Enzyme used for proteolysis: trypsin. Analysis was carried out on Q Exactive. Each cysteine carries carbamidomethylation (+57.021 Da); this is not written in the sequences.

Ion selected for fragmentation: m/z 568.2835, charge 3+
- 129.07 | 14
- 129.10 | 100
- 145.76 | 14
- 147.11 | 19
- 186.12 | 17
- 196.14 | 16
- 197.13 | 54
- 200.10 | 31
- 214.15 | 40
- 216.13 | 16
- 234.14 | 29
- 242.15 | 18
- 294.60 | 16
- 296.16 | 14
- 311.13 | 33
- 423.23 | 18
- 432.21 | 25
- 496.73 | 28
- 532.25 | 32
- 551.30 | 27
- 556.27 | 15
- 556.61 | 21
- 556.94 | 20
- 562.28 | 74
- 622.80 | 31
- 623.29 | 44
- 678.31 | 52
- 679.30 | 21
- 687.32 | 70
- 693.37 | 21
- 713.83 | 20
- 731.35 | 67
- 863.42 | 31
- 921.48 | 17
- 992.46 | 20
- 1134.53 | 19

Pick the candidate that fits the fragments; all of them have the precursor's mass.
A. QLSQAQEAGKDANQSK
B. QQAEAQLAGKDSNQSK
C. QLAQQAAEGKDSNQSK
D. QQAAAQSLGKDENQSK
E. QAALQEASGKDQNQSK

The peptide is QLAQQAAEGKDSNQSK (C). b and y ions with a match: 4 for A, 5 for B, 11 for C, 2 for D and 3 for E.

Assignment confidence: confident, 99%
Assigned peaks: 147.11 -> y1; 234.14 -> y2; 678.31 -> y6; 863.42 -> y8; 432.21 -> y8(2+); 992.46 -> y9; 496.73 -> y9(2+); 532.25 -> y10(2+); 1134.53 -> y11; 731.35 -> y14(2+); 242.15 -> b2; 129.10 -> y1-H2O; 216.13 -> y2-H2O; 622.80 -> y12-H2O(2+); 623.29 -> y12-NH3(2+); 687.32 -> y13-NH3(2+); 296.16 -> b3-NH3; 423.23 -> b4-H2O; 551.30 -> b5-H2O; 693.37 -> b7-H2O; 214.15 -> a2; 562.28 -> p-H2O(3+); 186.12 -> int. GK; 200.10 -> int. AQ